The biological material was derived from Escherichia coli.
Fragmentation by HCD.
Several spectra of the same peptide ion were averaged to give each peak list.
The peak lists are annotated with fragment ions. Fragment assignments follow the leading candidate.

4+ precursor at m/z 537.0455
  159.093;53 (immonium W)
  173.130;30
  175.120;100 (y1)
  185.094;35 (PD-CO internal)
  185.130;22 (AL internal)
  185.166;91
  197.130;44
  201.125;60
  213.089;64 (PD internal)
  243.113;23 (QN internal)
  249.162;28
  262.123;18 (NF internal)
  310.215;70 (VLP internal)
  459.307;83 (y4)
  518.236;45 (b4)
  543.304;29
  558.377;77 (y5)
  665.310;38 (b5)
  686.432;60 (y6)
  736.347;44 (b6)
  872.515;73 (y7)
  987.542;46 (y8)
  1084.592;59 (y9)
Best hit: FQQNFALVLPDWQVGVKR - 0.99
Chemical formula: C101H153N27O25
Calculated monoisotopic mass: 2144.1531 Da
Matched intensity: 76%
Bonds covered: 10 of 17
From protein: dTDP-4-dehydrorhamnose reductase (rfbD, P37760)
Protein's organism: Escherichia coli
Residues the ladder does not order: F1-N4, L7-L9, G15-K17